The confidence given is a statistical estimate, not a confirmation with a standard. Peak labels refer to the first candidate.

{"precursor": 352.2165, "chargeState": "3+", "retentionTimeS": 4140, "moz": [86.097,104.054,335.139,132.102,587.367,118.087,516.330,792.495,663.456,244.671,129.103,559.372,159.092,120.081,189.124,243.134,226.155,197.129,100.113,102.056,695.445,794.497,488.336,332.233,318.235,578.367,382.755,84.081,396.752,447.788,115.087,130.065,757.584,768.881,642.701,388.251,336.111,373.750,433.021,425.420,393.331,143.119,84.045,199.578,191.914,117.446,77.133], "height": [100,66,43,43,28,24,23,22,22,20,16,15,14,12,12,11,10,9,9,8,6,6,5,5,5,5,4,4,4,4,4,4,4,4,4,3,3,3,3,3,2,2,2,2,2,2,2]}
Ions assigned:
132.102 → y1 +L
587.367 → y5
226.155 → b2 +KP
695.445 → b6
792.495 → b7 +P
396.752 → b7(2+)
578.367 → b5-18
197.129 → int(VP)
243.134 → int(LE)
84.045 → E-18 immonium
84.081 → K-17 immonium
86.097 → L/I immonium
102.056 → E immonium
104.054 → M immonium
Sequence: KPLEKVPML
Reliability: 99%
Mods: none | Chemical formula: C49H87N11O12S | Monoisotopic mass: 1053.6256 Da | Precursor mass error: +1.9 ppm | Backbone bonds with an ion: 5 of 8 | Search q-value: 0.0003 | From protein: G2/mitotic-specific cyclin-B1 (CCNB1, P14635) | Location: 81-89 | Measured neutral mass: 1053.628 Da | Order taken from the database: K1-P2, L3-E4, K5-V6

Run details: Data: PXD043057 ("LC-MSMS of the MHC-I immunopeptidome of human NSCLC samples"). Sample organism: Homo sapiens. Sample conditions: material: lung tumor tissue; clinical group: non-small cell lung carcinoma; extract: MHC class I immunoprecipitation (W6/32), eluted peptides. No protease step here; the peptides were measured undigested. Instrument | orbitrap.